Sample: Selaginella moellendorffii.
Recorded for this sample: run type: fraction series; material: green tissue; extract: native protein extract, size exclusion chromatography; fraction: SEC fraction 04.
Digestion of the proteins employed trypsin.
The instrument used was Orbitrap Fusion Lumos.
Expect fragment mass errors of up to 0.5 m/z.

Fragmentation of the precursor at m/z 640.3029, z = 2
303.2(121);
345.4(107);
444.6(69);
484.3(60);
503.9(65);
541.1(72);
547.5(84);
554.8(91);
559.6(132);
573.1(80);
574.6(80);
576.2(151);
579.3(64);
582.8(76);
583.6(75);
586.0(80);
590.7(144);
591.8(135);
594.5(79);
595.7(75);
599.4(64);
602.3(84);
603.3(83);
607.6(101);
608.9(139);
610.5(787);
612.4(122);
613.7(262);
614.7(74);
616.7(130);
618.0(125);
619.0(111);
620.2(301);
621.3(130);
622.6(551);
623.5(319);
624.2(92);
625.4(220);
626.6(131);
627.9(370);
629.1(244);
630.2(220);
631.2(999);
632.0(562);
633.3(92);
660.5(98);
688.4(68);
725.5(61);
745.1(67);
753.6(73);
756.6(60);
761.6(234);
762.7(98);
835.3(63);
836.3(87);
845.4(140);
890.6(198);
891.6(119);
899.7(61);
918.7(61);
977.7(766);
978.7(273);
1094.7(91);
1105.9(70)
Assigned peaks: 631.2: precursor-H2O²⁺; 977.7: y9; 620.2: b6; 978.7: y9 isotope; 761.6: y7; 890.6: y8; 559.6: y5; 621.3: b6 isotope; 303.2: b3; 891.6: y8 isotope; 345.4: y3; 660.5: y6; 762.7: y7 isotope; 554.8: y10²⁺; 836.3: b8; 602.3: b6-H2O; 444.6: y4; 918.7: b9-NH3
Sequence: NGMSETTDVAVR, 0.99
Modifications: none | Monoisotopic mass: 1278.5874 Da | Error: +3.0 ppm | Matched intensity: 37% | Measured neutral mass: 1278.591 Da | Order not fixed by the main ion series: N1-G2, A10-R12